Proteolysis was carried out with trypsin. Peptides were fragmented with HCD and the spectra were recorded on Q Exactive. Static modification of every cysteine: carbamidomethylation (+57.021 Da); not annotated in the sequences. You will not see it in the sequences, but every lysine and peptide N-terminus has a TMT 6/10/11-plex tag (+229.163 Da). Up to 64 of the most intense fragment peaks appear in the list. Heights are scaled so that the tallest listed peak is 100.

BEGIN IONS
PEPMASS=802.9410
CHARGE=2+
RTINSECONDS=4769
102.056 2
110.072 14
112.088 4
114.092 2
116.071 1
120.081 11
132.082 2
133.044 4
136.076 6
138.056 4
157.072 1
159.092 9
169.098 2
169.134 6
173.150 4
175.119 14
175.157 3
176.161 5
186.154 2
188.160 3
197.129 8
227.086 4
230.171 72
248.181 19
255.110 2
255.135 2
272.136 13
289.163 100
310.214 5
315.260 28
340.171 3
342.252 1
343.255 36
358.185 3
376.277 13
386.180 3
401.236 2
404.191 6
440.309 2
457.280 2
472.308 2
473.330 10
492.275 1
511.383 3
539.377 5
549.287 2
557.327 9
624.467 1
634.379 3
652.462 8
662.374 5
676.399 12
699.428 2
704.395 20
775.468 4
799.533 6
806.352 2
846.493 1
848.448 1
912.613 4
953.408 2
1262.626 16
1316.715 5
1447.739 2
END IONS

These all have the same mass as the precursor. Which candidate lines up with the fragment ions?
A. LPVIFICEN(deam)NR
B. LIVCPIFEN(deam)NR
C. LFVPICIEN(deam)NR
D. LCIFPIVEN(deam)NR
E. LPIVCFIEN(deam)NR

Choose A, LPVIFICEN(deam)NR. Matched b and y ions per candidate: 12 for A, 6 for B, 8 for C, 6 for D and 9 for E.

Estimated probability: 99%
Fragment matches:
- y1, 175.119
- y2, 289.163
- y3, 404.191
- y6, 806.352
- y10, 1262.626
- b1, 343.255
- b2, 440.309
- b3, 539.377
- b4, 652.462
- b5, 799.533
- b6, 912.613
- b9, 1316.715
- y2-NH3, 272.136
- y3-H2O, 386.180
- a1, 315.260
- a3, 511.383
- a4, 624.467
- internal PV-CO, 169.134
- internal PV, 197.129
- internal PVI, 310.214
- internal PVIF, 457.280
- immonium E, 102.056
- immonium R-NH3, 112.088
- immonium F, 120.081
- immonium C(cam), 133.044
- tag ion, 230.171